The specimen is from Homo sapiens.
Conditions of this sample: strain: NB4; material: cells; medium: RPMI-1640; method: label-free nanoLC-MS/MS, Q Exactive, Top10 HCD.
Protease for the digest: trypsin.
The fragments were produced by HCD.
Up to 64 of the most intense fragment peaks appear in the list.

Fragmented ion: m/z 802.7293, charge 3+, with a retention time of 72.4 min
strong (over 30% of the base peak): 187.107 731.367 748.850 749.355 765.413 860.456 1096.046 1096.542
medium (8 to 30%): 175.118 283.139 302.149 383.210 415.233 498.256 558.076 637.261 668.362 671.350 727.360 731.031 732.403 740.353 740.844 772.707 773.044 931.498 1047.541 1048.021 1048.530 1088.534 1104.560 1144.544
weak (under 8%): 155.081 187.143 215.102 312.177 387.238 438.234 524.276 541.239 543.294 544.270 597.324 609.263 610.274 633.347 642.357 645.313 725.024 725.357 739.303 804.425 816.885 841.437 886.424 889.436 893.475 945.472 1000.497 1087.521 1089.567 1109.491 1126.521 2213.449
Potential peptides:
* DVPGFLQQSQNSGPGQPAVWHR with an M+1 precursor: probable
PTMs: none
Elemental formula: C106H157N33O32
Calculated monoisotopic mass: 2404.1672 Da
Cleavages seen: 11 of 21
Source protein: 26S proteasome non-ATPase regulatory subunit 13 (PSMD13, Q9UNM6)
Species: Homo sapiens
Precursor neutral mass: 2405.166 Da (M+1 peak)
Residues the ladder does not order: D1-V2, P3-F5, L6-S12, P14-G15
Assigned peaks:
* 175.118 = y1+
* 187.107 = a2+
* 215.102 = b2+
* 283.139 = internal PGQ
* 302.149 = internal PGF
* 312.177 = y2+
* 383.210 = y6++
* 415.233 = internal PGFL
* 498.256 = y3+
* 524.276 = y9++
* 543.294 = internal PGFLQ
* 544.270 = y10-NH3++
* 597.324 = y4+
* 668.362 = y5+
* 671.350 = internal PGFLQQ
* 731.031 = y20+++
* 731.367 = y20+++ M+1
* 740.353 = b7-NH3+
* 765.413 = y6+
* 893.475 = y7+
* 945.472 = y17++
* 1047.541 = y9+
* 1087.521 = y20-NH3++
* 1096.046 = y20++
* 1096.542 = y20++ M+1
* 1104.560 = y10+